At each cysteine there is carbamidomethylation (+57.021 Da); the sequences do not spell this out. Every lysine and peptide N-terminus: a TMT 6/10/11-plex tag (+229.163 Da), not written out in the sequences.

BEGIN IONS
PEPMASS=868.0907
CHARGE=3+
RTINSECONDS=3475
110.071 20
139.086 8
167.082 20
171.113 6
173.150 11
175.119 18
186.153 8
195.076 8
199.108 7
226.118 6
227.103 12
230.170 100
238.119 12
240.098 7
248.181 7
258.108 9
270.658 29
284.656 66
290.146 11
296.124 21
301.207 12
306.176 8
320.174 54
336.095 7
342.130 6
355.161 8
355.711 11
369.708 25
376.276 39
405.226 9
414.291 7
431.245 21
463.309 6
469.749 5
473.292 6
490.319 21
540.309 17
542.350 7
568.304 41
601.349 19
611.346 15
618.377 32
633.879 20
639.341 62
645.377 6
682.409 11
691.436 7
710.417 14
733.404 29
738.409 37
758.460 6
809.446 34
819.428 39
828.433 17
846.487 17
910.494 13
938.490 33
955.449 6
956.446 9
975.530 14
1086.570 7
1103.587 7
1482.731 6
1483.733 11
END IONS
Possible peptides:
1. GSGHAVAEPAS[Phospho]PEQELDQNK | 99%
Modified residues: phosphorylation on S11 | Chemical formula: C101[13C]8H175N28[15N]2O41P | Error: +1.0 ppm | Explained intensity: 70% | Bond coverage: 13 of 19 | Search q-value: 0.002 | Species: Homo sapiens | Neutral mass: 2601.250 Da | Termini: one end was not made by the enzyme | Order taken from the database: G1-G3, P9-E13
Peak assignments: 376.276 is y1; 490.319 is y2; 618.377 is y3; 733.404 is y4; 846.487 is y5; 975.530 is y6; 1103.587 is y7; 431.245 is b3; 568.304 is b4; 284.656 is b4(2+); 639.341 is b5; 320.174 is b5(2+); 738.409 is b6; 369.708 is b6(2+); 809.446 is b7; 405.226 is b7(2+); 938.490 is b8; 469.749 is b8(2+); 473.292 is y2-17; 601.349 is y3-17; 1086.570 is y7-17; 540.309 is a4; 611.346 is a5; 710.417 is a6; 910.494 is a8; 171.113 is int(AV); 199.108 is int(EP-28); 227.103 is int(EP); 240.098 is int(EQ-18); 258.108 is int(EQ); 336.095 is int(PAS[Phospho]); 355.161 is int(PEQ); 110.071 is imm H; 230.170 is intact tag

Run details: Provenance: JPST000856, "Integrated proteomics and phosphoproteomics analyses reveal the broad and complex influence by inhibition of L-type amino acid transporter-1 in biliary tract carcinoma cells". Origin (species): Homo sapiens. Digestion was done with trypsin. The peptides were measured on Q Exactive.